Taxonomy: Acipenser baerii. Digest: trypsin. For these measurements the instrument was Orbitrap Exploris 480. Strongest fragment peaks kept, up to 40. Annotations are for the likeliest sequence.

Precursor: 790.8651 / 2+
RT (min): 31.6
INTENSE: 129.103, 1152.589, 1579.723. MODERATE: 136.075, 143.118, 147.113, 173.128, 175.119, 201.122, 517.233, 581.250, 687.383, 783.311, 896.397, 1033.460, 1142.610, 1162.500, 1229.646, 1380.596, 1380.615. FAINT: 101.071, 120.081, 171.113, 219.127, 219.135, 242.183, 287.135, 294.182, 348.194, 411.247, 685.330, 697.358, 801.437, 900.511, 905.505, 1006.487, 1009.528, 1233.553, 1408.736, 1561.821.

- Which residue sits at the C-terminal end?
  Arginine, symbol R.

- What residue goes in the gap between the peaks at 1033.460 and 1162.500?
  Gap 129.040: glutamate (E), residue mass 129.043.

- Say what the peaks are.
  y1 (175.119); y4 (581.250); y6 (783.311); y7 (896.397); y8 (1033.460); y8(2+) (517.233); y9 (1162.500); y10 (1233.553); y11 (1380.596); b2 (201.122); b3 (348.194); b6 (685.330); a2 (173.128); Imm-F (120.081)

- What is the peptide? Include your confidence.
  TVFAEHISDEC(mmts)KR
Estimated probability: 99%

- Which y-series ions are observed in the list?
  y1, y4, y6, y7, y8, y9, y10 and y11.

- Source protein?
  60S ribosomal protein L3-like (EOD39_1601, A0A444U9Z7, Acipenser ruthenus), residues 91 to 103; the same sequence is also encoded elsewhere (other genes: 3).

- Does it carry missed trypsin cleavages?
  The chain stayed uncut after K12, which makes 1.